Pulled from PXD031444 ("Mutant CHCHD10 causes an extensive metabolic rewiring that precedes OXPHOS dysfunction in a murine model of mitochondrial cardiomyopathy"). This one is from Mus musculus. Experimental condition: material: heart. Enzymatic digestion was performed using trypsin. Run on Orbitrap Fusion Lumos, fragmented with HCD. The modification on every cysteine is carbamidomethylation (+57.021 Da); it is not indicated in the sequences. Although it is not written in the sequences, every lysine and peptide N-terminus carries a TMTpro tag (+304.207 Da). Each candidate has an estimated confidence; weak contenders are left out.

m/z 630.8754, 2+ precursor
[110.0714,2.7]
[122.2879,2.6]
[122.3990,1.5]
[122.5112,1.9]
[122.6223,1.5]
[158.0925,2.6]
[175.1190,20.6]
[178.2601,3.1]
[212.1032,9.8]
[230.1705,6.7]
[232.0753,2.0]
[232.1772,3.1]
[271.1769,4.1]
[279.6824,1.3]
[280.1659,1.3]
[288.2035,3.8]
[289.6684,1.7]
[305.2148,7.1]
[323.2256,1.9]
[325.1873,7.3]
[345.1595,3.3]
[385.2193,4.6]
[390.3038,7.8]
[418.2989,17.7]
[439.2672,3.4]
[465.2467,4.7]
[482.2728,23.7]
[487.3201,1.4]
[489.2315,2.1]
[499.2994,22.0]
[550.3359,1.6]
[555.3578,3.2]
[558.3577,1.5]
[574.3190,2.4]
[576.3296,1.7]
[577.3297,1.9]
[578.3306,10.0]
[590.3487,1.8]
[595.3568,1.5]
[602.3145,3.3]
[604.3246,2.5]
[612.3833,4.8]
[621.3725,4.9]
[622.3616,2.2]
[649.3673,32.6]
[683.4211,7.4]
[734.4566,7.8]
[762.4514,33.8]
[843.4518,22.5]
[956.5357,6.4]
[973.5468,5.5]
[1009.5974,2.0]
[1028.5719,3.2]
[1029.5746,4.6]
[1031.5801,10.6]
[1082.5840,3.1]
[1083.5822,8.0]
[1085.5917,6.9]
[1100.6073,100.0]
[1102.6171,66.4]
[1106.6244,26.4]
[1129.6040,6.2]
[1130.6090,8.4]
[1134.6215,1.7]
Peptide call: LCAIPNLR - secure
Modifications: only the fixed ones
Elemental formula: C49[13C]7H98N14[15N]2O14S
Explained intensity: 46%
Cleavages seen: 6 of 7
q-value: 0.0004
From protein: Albumin (Alb, P07724)
Stretches of unproven order: P5-N6
Labelled peaks: 762.45: b4, 649.37: b3, 482.27: y4-NH3, 843.45: y7, 499.30: y4, 175.12: y1, 418.30: b1, 578.33: b2, 212.10: int. PN, 390.30: a1, 734.46: a4, 683.42: y6, 325.19: int. IPN, 305.21: intact tag, 973.55: b6, 621.37: a3, 612.38: y5, 385.22: y3-NH3, 271.18: y2-NH3, 288.20: y2, 345.16: int. CAI, 158.09: y1-NH3, 622.36: parent-NH3++, 232.08: int. CA, 550.34: a2, 595.36: y5-NH3